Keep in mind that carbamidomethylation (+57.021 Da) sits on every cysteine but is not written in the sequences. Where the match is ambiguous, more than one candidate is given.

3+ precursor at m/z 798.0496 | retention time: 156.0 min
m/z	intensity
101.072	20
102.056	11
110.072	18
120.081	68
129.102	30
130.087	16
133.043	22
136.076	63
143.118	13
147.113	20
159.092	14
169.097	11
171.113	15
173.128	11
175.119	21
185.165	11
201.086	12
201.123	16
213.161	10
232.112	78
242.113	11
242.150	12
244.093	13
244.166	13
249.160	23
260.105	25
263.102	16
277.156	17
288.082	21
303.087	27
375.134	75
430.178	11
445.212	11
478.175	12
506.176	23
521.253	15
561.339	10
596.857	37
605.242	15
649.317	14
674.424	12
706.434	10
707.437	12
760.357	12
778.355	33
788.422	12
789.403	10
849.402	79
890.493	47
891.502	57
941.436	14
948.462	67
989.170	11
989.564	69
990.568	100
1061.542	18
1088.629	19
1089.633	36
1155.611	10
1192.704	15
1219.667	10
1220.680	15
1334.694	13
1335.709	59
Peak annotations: Imm-Q (101.072) | Imm-E (102.056) | Imm-F (120.081) | y1-H2O (129.102) | y1-NH3 (130.087) | Imm-Y (136.076) | y1 (147.113) | a2 (249.160) | b2 (277.156) | y5 (521.253) | y6 (649.317) | y7-H2O (760.357) | y7 (778.355) | y8 (849.402) | b8 (941.436) | y9 (948.462) | y10 (1061.542)
Peptide: IYEDYGTVFDQLVAEQSGTEK
Certainty: 90%
Theoretical neutral mass: 2391.1118 Da | Matched intensity: 32% | Cleavages seen: 9 of 20 | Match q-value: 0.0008 | Order taken from the database: I1-Y2, E3-V8, F9-Q11, S17-E20

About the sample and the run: Source organism: Homo sapiens. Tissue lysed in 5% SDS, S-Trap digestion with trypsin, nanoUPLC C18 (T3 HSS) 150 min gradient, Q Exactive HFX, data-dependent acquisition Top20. Experimental condition: material: brain tissue; clinical group: idiopathic Parkinson's disease. Proteolysis was carried out with trypsin. Note that fragmentation was by HCD.